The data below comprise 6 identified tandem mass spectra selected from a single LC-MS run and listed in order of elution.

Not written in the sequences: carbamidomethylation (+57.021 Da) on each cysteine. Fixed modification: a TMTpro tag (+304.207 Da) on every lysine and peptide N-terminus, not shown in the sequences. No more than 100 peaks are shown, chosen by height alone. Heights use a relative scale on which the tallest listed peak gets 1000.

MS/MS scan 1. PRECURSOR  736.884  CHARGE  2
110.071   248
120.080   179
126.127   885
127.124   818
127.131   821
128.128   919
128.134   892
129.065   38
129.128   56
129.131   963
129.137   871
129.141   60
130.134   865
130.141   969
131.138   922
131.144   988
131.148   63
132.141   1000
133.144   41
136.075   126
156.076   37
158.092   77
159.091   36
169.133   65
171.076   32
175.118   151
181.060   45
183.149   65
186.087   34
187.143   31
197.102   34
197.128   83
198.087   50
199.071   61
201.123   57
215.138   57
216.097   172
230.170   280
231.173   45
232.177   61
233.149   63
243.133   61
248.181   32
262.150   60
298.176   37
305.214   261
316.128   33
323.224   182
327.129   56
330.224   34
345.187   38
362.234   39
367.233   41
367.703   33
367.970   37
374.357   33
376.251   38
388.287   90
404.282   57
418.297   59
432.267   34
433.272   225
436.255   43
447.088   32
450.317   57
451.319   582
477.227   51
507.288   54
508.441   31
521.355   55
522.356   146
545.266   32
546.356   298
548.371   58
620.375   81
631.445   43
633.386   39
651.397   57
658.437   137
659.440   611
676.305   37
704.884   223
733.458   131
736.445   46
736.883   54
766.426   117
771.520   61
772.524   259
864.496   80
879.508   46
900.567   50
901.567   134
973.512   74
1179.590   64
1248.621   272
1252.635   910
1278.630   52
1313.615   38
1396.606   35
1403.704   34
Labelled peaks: 132.141: reporter ion | 131.144: reporter ion | 130.141: reporter ion | 129.131: reporter ion | 131.138: reporter ion | 128.128: reporter ion | 128.134: reporter ion | 126.127: reporter ion | 129.137: reporter ion | 130.134: reporter ion | 127.131: reporter ion | 127.124: reporter ion | 305.214: cleaved tag | 704.884: parent-CH4SO²⁺ | 175.118: y1 | 733.458: b4 | 620.375: b3 | 864.496: b5 | 158.092: y1-NH3 | 973.512: y9-CH4SO | 131.148: reporter ion | 262.150: y2 | 129.141: reporter ion | 129.128: reporter ion | 507.288: b2 | 736.883: parent²⁺ | 436.255: b1 | 133.144: reporter ion | 345.187: y3-CH4SO | 676.305: y6-CH4SO | 545.266: y5-CH4SO
Suggested sequence: MALLMAEM(+15.99)SR
Estimated probability: 85%
PTMs: oxidation on M8
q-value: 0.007
From protein: Vinculin (Vcl, Q64727)
Likely interfering peptide: QLLLESQSQLDEAK [z=3] - 451.319: y1 | 522.356: y2 | 546.356: b2 | 651.397: y3 | 659.440: b3 | 766.426: y4 | 772.524: b4 | 879.508: y5 | 901.567: b5

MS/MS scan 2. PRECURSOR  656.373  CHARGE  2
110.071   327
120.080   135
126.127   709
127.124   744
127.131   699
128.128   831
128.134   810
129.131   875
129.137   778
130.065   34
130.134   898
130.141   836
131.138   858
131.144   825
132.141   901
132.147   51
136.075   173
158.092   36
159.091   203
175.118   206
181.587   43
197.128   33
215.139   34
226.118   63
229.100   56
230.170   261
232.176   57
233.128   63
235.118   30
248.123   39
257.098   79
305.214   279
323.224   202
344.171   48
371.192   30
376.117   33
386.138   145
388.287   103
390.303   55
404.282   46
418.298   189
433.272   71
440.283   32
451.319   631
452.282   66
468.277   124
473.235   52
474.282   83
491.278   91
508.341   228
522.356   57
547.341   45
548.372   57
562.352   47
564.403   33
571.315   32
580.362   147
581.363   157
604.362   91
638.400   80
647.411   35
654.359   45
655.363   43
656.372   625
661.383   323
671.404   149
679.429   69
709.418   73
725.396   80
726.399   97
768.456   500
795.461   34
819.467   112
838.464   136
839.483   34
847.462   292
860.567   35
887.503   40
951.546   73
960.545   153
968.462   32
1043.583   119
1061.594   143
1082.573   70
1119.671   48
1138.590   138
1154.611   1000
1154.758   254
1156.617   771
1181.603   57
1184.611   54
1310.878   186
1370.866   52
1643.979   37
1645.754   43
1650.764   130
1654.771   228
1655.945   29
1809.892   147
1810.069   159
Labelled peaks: 132.141: reporter ion | 130.134: reporter ion | 129.131: reporter ion | 131.138: reporter ion | 130.141: reporter ion | 128.128: reporter ion | 131.144: reporter ion | 128.134: reporter ion | 129.137: reporter ion | 127.124: reporter ion | 126.127: reporter ion | 127.131: reporter ion | 656.372: parent²⁺ | 305.214: cleaved tag | 175.118: y1 | 159.091: W immonium | 136.075: Y immonium | 581.363: b2 | 838.464: b4 | 468.277: b1 | 474.282: y3 | 709.418: b3 | 951.546: b5 | 132.147: reporter ion | 344.171: y2-NH3 | 158.092: y1-NH3 | 440.283: a1
Suggested sequence: YIQELWR
Estimated probability: 90%
PTMs: only the fixed ones
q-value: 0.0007
From protein: Large ribosomal subunit protein eL15 (Rpl15, Q9CZM2)

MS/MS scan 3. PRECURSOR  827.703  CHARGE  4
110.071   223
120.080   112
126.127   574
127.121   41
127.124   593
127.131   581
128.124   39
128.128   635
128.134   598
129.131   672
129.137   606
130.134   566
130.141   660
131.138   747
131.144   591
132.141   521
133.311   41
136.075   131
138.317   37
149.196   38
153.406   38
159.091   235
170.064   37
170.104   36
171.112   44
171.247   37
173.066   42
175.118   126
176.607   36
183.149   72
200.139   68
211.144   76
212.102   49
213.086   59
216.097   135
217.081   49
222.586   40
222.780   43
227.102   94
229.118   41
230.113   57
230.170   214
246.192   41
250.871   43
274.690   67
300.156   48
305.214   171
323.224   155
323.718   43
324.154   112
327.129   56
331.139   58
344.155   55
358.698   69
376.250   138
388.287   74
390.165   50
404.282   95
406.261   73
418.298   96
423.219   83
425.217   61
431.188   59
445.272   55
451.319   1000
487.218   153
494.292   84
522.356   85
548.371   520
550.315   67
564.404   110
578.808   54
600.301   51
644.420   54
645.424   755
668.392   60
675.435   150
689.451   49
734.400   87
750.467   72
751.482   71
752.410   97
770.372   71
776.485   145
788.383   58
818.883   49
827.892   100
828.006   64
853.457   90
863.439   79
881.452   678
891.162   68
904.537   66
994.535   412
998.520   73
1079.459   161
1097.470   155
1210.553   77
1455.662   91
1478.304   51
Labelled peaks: 451.319: y1 | 645.424: y3 | 131.138: reporter ion | 881.452: b6 | 129.131: reporter ion | 130.141: reporter ion | 128.128: reporter ion | 129.137: reporter ion | 128.134: reporter ion | 127.124: reporter ion | 131.144: reporter ion | 127.131: reporter ion | 126.127: reporter ion | 130.134: reporter ion | 132.141: reporter ion | 548.371: y2 | 994.535: b7 | 305.214: cleaved tag | 487.218: PPEY internal | 376.250: b1 | 216.097: SQ internal | 136.075: Y immonium | 324.154: PPE internal | 752.410: b5 | 227.102: PE internal | 853.457: a6 | 734.400: b5-H2O | 863.439: b6-H2O | 211.144: LP internal | 183.149: LP-CO internal | 550.315: b3 | 274.690: y2²⁺ | 431.188: SQQS internal | 445.272: b2-H2O | 344.155: SQQ internal | 600.301: PPEYL internal | 390.165: PEY internal | 127.121: reporter ion | 128.124: reporter ion
Suggested sequence: ASSTTELPPEYLTSPLSQQSQLPPK
Estimated probability: 90%
PTMs: only the fixed ones
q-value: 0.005
From protein: Hepatocyte growth factor-regulated tyrosine kinase substrate (Hgs, Q99LI8)

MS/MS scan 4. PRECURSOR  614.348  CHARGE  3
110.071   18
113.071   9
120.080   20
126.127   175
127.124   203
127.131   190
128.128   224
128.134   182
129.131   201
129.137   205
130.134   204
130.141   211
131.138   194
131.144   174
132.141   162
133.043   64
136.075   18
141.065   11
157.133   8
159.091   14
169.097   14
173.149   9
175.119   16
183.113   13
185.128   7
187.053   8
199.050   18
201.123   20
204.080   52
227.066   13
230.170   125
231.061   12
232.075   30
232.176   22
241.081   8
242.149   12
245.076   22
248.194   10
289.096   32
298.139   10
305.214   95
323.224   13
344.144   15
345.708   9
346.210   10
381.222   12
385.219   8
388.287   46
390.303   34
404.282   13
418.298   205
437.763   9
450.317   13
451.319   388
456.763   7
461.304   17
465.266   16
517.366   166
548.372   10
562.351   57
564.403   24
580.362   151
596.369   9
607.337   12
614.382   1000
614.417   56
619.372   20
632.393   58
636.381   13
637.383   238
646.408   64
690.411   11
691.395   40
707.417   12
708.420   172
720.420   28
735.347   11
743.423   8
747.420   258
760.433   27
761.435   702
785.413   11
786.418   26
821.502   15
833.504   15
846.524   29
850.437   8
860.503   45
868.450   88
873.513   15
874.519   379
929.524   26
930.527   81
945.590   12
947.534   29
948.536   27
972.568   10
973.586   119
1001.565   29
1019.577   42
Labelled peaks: 761.435: b4 | 451.319: y1 | 874.519: b5 | 637.383: y3 | 128.128: reporter ion | 130.141: reporter ion | 129.137: reporter ion | 418.298: b1 | 130.134: reporter ion | 127.124: reporter ion | 129.131: reporter ion | 131.138: reporter ion | 127.131: reporter ion | 128.134: reporter ion | 126.127: reporter ion | 131.144: reporter ion | 708.420: y4 | 517.366: b2 | 132.141: reporter ion | 580.362: y2 | 973.586: b6 | 305.214: cleaved tag | 868.450: y5 | 646.408: b3 | 133.043: C(cam) immonium | 562.351: y2-H2O | 204.080: CA-CO internal | 691.395: y4-NH3 | 390.303: a1 | 289.096: CAG internal | 232.075: CA internal | 846.524: a5 | 245.076: ED internal | 619.372: y3-H2O | 344.144: VED internal | 227.066: ED-H2O internal | 945.590: a6 | 690.411: y4-H2O | 345.708: y4-H2O²⁺ | 850.437: y5-H2O | 743.423: b4-H2O
Suggested sequence: LVEDLVCAGEK
Estimated probability: 99%
PTMs: only the fixed ones
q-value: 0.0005
From protein: HEAT repeat-containing protein 1 (Heatr1, G3X9B1)
Likely interfering peptide: LVDDLSALQEK [z=3] - 632.393: b3 | 747.420: b4 | 821.502: y4 | 860.503: b5 | 947.534: b6

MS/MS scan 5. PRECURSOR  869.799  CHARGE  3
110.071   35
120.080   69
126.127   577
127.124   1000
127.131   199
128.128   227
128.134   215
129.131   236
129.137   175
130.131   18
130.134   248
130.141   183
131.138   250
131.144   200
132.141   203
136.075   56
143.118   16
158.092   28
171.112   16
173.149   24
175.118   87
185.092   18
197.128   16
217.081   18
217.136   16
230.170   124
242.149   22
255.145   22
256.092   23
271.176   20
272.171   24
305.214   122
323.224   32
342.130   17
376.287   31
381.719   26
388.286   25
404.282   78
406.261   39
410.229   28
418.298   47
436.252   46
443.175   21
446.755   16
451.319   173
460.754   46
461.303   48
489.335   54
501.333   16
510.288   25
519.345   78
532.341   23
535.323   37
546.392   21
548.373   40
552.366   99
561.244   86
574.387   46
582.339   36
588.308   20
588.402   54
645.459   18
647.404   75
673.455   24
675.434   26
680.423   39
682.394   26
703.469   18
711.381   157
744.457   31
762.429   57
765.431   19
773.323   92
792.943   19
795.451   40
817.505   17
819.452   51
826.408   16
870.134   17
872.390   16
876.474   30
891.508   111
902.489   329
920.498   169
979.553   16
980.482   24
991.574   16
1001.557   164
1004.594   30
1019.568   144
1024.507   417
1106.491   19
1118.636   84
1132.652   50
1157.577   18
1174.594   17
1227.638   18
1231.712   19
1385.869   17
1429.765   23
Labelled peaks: 127.124: reporter ion | 126.127: reporter ion | 902.489: b6-H2O | 131.138: reporter ion | 130.134: reporter ion | 129.131: reporter ion | 128.128: reporter ion | 128.134: reporter ion | 132.141: reporter ion | 131.144: reporter ion | 127.131: reporter ion | 130.141: reporter ion | 129.137: reporter ion | 451.319: y1 | 920.498: b6 | 1001.557: b7-H2O | 1019.568: b7 | 305.214: cleaved tag | 552.366: y2 | 1118.636: b8 | 519.345: b2 | 647.404: b3 | 762.429: b4 | 136.075: Y immonium | 819.452: b5 | 795.451: y5 | 406.261: b1 | 680.423: y4 | 1231.712: b9 | 130.131: reporter ion | 1174.594: y8 | 991.574: a7 | 501.333: b2-H2O
Suggested sequence: TIQDGTVVLMATYDDGATK
Estimated probability: 99%
PTMs: only the fixed ones
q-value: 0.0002
From protein: Protein FAM3C (Fam3c, Q91VU0)

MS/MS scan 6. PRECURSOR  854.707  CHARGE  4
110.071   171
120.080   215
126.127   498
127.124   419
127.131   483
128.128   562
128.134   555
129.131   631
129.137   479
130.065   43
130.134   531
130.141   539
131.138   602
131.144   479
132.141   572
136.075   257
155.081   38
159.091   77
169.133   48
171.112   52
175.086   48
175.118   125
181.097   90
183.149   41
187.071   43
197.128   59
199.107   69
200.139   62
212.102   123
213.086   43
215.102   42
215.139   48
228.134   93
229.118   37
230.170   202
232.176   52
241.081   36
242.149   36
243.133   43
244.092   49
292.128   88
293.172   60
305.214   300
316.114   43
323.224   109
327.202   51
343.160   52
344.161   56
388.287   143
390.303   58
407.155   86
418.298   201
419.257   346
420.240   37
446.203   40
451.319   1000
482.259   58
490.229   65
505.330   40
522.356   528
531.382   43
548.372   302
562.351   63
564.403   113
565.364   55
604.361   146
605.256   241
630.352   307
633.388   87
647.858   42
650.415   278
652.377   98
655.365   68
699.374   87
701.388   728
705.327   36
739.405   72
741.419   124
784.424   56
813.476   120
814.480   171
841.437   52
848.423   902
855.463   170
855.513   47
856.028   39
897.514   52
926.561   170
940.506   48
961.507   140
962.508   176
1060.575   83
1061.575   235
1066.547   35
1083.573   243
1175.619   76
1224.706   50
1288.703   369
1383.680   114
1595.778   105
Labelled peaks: 451.319: y1 | 848.423: b5 | 701.388: b4 | 129.131: reporter ion | 131.138: reporter ion | 132.141: reporter ion | 128.128: reporter ion | 128.134: reporter ion | 130.141: reporter ion | 130.134: reporter ion | 522.356: y2 | 126.127: reporter ion | 127.131: reporter ion | 129.137: reporter ion | 131.144: reporter ion | 127.124: reporter ion | 419.257: b1 | 630.352: b3 | 305.214: cleaved tag | 650.415: y3 | 136.075: Y immonium | 605.256: PTYQD internal | 926.561: y5 | 961.507: b6 | 212.102: PN internal | 813.476: y4 | 228.134: NL internal | 181.097: PT-H2O internal | 292.128: YQ internal | 633.388: y3-NH3 | 407.155: YQD internal | 1060.575: b7 | 199.107: PT internal | 490.229: PTYQ internal | 200.139: NL-CO internal | 784.424: b5-CH4SO | 171.112: GL internal | 897.514: b6-CH4SO | 343.160: QDV internal | 327.202: LVN internal | 244.092: QD internal | 215.139: LE-CO internal | 187.071: EG internal | 243.133: LE internal | 316.114: EEG internal | 215.102: DV internal | 446.203: NAM(+15.99)L internal | 505.330: y2-NH3 | 242.149: GLA internal
Suggested sequence: NPNAM(+15.99)LVNLEEGLAPTYQDVLYQAK
Estimated probability: 90%
PTMs: oxidation on M5
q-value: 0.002

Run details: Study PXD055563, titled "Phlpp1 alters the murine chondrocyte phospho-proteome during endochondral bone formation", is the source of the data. In terms of species, the sample is from Mus musculus. The sample: material: chondrocytes; extract: total protein (unenriched); fraction: 03. Proteins were cut into peptides with trypsin. Data acquired on Orbitrap Fusion Lumos.